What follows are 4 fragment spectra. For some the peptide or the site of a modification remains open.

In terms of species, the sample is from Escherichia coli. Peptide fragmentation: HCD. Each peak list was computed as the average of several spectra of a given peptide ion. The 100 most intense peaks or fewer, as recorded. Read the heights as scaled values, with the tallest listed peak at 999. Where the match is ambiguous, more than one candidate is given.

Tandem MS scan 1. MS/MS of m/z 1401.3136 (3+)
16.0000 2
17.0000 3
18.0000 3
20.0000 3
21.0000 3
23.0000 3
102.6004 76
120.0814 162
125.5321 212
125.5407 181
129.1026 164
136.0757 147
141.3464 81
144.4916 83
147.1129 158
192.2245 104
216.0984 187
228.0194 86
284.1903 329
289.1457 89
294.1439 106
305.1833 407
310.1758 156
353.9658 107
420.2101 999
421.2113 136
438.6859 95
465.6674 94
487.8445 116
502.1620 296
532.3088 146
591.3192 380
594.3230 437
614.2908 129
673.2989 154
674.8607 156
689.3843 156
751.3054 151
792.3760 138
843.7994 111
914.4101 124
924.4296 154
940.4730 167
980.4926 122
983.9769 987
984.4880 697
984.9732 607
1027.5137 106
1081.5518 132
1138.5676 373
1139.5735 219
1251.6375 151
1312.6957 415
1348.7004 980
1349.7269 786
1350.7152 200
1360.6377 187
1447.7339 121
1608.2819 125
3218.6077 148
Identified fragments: 420.2101 [y4], 305.1833 [y3], 1138.5676 [y12], 1139.5735 [y12 13C], 216.0984 [b2], 129.1026 [y1-H2O], 120.0814 [imm F], 147.1129 [y1], 689.3843 [y7], 751.3054 [b7-H2O], 136.0757 [imm Y], 421.2113 [y4 13C], 1081.5518 [y11], 980.4926 [y10]
Call: NTGSFN(+0.98)FGIGYGTESGVSFQAGVQQDN(+0.98)WLGTGYAVGIN(+0.98)GTK, probability 50% or N(+0.98)TGSFNFGIGYGTESGVSFQAGVQQDN(+0.98)WLGTGYAVGIN(+0.98)GTK, probability 5%
The fragments leave the site open.

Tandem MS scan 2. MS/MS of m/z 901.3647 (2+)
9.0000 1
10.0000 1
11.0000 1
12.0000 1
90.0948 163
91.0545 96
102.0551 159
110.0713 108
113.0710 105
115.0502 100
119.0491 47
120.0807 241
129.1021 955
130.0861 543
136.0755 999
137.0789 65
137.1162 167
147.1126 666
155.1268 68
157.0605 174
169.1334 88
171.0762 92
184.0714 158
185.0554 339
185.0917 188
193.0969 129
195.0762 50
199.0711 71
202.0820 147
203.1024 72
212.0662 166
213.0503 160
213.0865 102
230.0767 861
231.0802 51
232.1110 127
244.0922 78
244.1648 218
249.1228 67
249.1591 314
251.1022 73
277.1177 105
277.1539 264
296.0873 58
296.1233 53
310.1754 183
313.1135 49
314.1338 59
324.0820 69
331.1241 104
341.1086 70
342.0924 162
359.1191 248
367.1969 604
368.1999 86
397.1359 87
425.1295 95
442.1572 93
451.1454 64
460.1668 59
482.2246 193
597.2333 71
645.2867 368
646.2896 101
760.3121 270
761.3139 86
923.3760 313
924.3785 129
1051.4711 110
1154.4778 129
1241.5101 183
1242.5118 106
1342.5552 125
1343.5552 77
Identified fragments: 136.0755 [imm Y], 129.1021 [y1-H2O], 230.0767 [b2], 147.1126 [y1], 367.1969 [y3], 130.0861 [y1-NH3], 645.2867 [y5], 923.3760 [y7], 760.3121 [y6], 359.1191 [b3], 482.2246 [y4], 185.0917 [int(TT-H2O)], 310.1754 [y2], 1241.5101 [y10], 212.0662 [b2-H2O], 342.0924 [b3-NH3], 213.0503 [b2-NH3], 102.0551 [imm E], 202.0820 [a2], 1154.4778 [y9], 924.3785 [y7 13C], 232.1110 [int(CK)], 1342.5552 [y11], 1051.4711 [y8], 1242.5118 [y10 13C], 331.1241 [a3], 646.2896 [y5 13C], 442.1572 [b4-H2O], 368.1999 [y3 13C], 761.3139 [y6 13C], 1343.5552 [y11 13C], 203.1024 [int(TT)], 341.1086 [b3-H2O], 137.0789 [imm Y 13C], 451.1454 [int(DYDG)], 460.1668 [b4], 231.0802 [b2 13C]
Call: NN(+0.98)ETTSCKYDYDGYK, probability 60% or N(+0.98)NETTSCKYDYDGYK, probability 35%
The fragments leave the site open.

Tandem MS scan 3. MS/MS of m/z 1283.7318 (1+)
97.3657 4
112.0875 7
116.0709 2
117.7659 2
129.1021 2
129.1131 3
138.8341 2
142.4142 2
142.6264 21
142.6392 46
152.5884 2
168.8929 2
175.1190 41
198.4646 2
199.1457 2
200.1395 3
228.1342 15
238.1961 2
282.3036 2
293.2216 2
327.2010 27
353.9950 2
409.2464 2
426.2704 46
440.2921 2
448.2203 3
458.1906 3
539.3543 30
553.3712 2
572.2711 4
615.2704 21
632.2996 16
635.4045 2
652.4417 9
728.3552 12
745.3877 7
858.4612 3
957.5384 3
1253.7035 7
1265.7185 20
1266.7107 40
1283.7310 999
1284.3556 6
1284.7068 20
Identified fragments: 1283.7310 [precursor], 426.2704 [b4], 175.1190 [y1], 1266.7107 [precursor-NH3], 539.3543 [b5], 327.2010 [b3], 615.2704 [y6-NH3], 1265.7185 [precursor-H2O], 632.2996 [y6], 228.1342 [b2], 728.3552 [y7-NH3], 652.4417 [b6], 112.0875 [imm R-NH3], 745.3877 [y7], 858.4612 [y8], 448.2203 [y4], 458.1906 [int(PSSGE)], 200.1395 [a2], 957.5384 [y9], 129.1131 [imm R], 199.1457 [int(VV)], 635.4045 [b6-NH3]
Call: NIVVILPSSGER, probability 99%

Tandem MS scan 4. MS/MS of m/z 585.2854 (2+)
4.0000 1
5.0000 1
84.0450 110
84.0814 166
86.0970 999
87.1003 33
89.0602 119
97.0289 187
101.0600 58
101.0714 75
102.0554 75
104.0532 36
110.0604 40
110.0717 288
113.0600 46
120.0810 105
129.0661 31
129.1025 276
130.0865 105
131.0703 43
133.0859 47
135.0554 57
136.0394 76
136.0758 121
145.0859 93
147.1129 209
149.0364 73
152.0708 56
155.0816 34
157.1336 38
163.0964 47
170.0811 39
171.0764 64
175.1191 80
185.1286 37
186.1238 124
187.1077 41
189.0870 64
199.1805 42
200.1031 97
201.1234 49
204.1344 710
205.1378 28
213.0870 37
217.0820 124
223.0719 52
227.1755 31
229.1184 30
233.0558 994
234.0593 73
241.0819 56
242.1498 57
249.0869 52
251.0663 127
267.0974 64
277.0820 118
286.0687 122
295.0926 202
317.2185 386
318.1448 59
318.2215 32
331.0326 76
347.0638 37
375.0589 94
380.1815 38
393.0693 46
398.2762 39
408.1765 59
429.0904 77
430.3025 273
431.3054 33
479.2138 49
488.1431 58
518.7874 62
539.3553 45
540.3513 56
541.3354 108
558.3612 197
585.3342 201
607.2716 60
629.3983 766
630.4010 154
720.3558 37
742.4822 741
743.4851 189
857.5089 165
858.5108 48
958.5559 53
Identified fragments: 86.0970 [imm L/I], 629.3983 [y6], 742.4822 [y7], 204.1344 [y2], 317.2185 [y3], 129.1025 [y1-H2O], 430.3025 [y4], 147.1129 [y1], 558.3612 [y5], 743.4851 [y7 13C], 84.0814 [imm K-NH3], 857.5089 [y8], 630.4010 [y6 13C], 186.1238 [y2-H2O], 84.0450 [imm Q-NH3], 541.3354 [y5-NH3], 130.0865 [y1-NH3], 200.1031 [int(AQ)], 101.0714 [imm Q], 242.1498 [int(QL)], 201.1234 [int(DI-CO)], 858.5108 [y8 13C], 199.1805 [int(LL-CO)], 187.1077 [y2-NH3], 157.1336 [int(IA-CO)], 185.1286 [int(IA)], 104.0532 [imm M], 87.1003 [imm L/I 13C], 431.3054 [y4 13C], 318.2215 [y3 13C], 227.1755 [int(LL)], 229.1184 [int(DI)], 205.1378 [y2 13C]
Call: MT(+79.97)DIAQLLGK, probability 99%